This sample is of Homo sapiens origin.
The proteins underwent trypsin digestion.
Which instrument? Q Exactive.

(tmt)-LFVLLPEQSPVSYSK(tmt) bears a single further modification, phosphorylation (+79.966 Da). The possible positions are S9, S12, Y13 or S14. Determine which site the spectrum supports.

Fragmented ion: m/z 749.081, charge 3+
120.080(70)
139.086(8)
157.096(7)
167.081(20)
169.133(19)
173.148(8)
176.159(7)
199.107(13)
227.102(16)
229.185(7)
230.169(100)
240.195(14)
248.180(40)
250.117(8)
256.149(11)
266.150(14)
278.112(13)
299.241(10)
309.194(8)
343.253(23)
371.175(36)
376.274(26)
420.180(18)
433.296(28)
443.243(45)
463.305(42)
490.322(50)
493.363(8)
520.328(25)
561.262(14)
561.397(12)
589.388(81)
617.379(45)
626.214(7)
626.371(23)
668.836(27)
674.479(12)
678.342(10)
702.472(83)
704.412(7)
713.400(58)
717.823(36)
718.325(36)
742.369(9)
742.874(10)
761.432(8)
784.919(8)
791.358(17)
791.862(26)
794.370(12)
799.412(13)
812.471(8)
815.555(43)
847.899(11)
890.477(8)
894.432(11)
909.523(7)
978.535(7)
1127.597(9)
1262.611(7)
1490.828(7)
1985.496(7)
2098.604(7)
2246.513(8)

The modified residue is S9: (tmt)-LFVLLPEQS(ph)PVSYSK(tmt). It is S9, and not S12, that fits y4 at 713.400, y5 at 812.471 and y6 at 909.523. The ion evidence from y3 at 626.371, y4 at 713.400 and y5 at 812.471 matches a modified S9 and not a modification on Y13. Modification at S9 explains y2 at 463.305, y3 at 626.371 and y4 at 713.400; modification at S14 does not.

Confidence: 99%
Peak assignments:
mz,ion
120.080,F immonium
230.169,intact tag
343.253,b1
376.274,y1
463.305,y2
490.322,b2
561.397,a3
589.388,b3
626.371,y3
674.479,a4
702.472,b4
713.400,y4
812.471,y5
815.555,b5
909.523,y6
978.535,y7-H3PO4